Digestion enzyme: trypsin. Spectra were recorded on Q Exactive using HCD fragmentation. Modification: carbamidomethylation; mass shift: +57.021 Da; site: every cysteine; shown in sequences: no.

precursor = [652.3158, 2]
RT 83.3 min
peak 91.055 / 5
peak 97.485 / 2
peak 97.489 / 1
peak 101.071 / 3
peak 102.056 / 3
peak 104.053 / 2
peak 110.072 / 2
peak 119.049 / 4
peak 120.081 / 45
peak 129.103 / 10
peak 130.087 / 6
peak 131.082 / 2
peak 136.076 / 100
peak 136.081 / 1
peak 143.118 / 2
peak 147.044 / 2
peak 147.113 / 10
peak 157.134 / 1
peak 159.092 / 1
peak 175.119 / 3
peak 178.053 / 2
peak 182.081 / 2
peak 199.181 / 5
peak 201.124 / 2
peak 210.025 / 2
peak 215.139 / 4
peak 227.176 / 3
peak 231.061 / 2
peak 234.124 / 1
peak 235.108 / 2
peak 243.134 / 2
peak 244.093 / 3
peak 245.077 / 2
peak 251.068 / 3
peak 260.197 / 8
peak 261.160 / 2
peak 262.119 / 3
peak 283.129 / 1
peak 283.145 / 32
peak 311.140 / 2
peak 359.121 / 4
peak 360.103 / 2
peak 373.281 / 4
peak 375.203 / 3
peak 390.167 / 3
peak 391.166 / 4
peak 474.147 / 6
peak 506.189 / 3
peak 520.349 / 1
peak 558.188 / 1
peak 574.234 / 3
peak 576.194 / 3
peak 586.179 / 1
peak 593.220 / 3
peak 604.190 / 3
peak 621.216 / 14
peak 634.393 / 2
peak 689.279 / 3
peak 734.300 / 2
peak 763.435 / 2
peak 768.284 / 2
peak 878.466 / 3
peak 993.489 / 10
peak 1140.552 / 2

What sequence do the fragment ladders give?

Neutral precursor mass: 1302.617 Da, from m/z 652.3158 at charge 2+.

y ladder, starting at 19.018 for water plus a proton, read from the C-terminus:
y1 147.113: +128.095 = K
y2 260.197: +113.084 = L/I
y3 373.281: +113.084 = L/I
y4 520.349: +147.068 = F
y5 634.393: +114.044 = N
y6 763.435: +129.042 = E
y7 878.466: +115.031 = D
y8 993.489: +115.023 = D
y9 1140.552: +147.063 = F
The gap from the last y ion to the whole peptide (MH+) is 163.07, which corresponds to Y

This spectrum was matched to YFDDENFILK, which has a computed mass of 1302.613 Da. Note that the steps do not separate L from I.

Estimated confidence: near certain, 99%
Labelled peaks:
* 102.06 = imm(E)
* 120.08 = imm(F)
* 129.10 = y1-H2O
* 130.09 = y1-NH3
* 136.08 = imm(Y)
* 147.11 = y1
* 199.18 = IL-CO internal
* 227.18 = IL internal
* 231.06 = DD internal
* 234.12 = NF-CO internal
* 244.09 = EN internal
* 245.08 = DE internal
* 260.20 = y2
* 261.16 = FI internal
* 262.12 = NF internal
* 283.15 = a2
* 311.14 = b2
* 359.12 = DEN internal
* 360.10 = DDE internal
* 373.28 = y3
* 375.20 = NFI internal
* 474.15 = DDEN internal
* 506.19 = DENF internal
* 520.35 = y4
* 634.39 = y5
* 763.44 = y6
* 878.47 = y7
* 993.49 = y8
* 1140.55 = y9